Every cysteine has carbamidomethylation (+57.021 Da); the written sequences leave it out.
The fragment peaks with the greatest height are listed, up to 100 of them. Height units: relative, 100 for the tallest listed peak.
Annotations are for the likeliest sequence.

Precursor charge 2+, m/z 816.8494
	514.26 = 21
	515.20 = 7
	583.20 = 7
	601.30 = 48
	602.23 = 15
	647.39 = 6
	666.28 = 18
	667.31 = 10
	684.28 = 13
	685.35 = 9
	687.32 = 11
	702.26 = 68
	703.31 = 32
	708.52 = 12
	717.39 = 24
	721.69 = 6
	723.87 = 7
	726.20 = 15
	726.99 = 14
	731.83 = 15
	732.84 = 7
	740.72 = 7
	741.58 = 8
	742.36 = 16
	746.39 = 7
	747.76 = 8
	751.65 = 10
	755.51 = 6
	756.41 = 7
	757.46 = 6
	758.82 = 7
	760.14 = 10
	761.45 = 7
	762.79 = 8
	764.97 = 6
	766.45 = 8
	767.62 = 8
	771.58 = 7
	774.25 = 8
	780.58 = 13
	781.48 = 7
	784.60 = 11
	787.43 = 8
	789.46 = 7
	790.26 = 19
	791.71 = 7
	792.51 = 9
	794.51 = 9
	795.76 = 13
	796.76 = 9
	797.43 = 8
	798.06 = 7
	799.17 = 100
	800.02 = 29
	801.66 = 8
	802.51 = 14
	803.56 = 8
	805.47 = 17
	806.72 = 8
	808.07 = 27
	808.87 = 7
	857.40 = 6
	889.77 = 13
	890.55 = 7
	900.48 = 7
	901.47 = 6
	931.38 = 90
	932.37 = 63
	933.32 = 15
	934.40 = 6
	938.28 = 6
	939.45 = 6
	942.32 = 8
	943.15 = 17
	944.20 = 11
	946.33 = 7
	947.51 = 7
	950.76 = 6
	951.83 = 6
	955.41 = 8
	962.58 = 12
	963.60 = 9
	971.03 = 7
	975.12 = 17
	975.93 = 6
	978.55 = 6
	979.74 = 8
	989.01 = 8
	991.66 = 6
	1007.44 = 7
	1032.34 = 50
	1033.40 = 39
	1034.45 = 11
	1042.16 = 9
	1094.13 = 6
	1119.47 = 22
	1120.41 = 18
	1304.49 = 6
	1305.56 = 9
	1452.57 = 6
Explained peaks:
y5: 687.32
y7: 931.38
y8: 1032.34
y9: 1119.47
b5: 514.26
b6: 601.30
b7: 702.26
b8: 799.17
b12: 1304.49
b6-H2O: 583.20
b7-H2O: 684.28
p-H2O²⁺: 808.07
b5 isotope: 515.20
b6 isotope: 602.23
b7 isotope: 703.31
b8 isotope: 800.02
y7 isotope: 932.37
y8 isotope: 1033.40
y9 isotope: 1120.41
Putative IDs:
1. GMDPLSTPFDNEFY	good, 90%
Modified residues: none | Monoisotopic mass: 1631.6814 Da | Mass error: +1.8 ppm | Share of listed intensity explained: 47% | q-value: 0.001 | Protein match: Complement component C9 (C9, P02748) | Observed mass: 1631.684 Da

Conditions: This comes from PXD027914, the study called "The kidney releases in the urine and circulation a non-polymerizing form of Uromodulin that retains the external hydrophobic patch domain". Source organism: Homo sapiens. Sample details: method: Orbitrap Fusion Lumos, chymotrypsin digest, CID. Proteolysis was carried out with chymotrypsin. Note that fragmentation was by CID. MS2 resolution: low (0.5 m/z tolerance).